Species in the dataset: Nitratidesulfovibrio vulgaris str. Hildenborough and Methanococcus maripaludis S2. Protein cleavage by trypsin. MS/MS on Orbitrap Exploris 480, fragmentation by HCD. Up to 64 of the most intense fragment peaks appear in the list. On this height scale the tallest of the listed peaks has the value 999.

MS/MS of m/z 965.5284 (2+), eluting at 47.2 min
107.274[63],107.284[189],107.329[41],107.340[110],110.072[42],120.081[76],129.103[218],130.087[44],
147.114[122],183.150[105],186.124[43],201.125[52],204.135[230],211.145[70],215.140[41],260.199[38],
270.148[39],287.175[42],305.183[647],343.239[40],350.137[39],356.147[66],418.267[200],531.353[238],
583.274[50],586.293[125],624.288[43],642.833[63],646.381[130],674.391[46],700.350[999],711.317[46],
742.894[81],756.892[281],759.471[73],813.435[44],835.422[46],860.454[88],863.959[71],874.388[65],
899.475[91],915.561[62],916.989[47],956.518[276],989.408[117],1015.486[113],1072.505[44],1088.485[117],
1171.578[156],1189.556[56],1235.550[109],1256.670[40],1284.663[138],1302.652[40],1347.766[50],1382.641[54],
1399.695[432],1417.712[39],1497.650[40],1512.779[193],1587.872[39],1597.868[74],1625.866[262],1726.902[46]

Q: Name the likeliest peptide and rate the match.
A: PIGAEDRFEGVIDLITGK
Est. probability: 99%

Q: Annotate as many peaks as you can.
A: 120.081 is imm(F) | 129.103 is y(1)-H2O | 130.087 is y(1)-NH3 | 147.114 is y(1) | 183.150 is a(2) | 186.124 is y(2)-H2O | 204.135 is y(2) | 211.145 is b(2) | 215.140 is internal IT | 287.175 is y(3)-H2O | 305.183 is y(3) | 418.267 is y(4) | 531.353 is y(5) | 583.274 is b(6) | 586.293 is b(11) 2+ | 642.833 is b(12) 2+ | 646.381 is y(6) | 674.391 is y(12) 2+ | 700.350 is b(13) 2+ | 756.892 is b(14) 2+ | 759.471 is y(7) | 813.435 is b(15) 2+ | 860.454 is y(16) 2+ | 863.959 is b(16) 2+ | 915.561 is y(9) | 916.989 is y(17) 2+ | 956.518 is precursor-H2O 2+ | 1015.486 is b(9) | 1072.505 is b(10) | 1171.578 is b(11) | 1256.670 is a(12) | 1284.663 is b(12) | 1347.766 is y(12) | 1399.695 is b(13) | 1512.779 is b(14) | 1597.868 is a(15) | 1625.866 is b(15) | 1726.902 is b(16)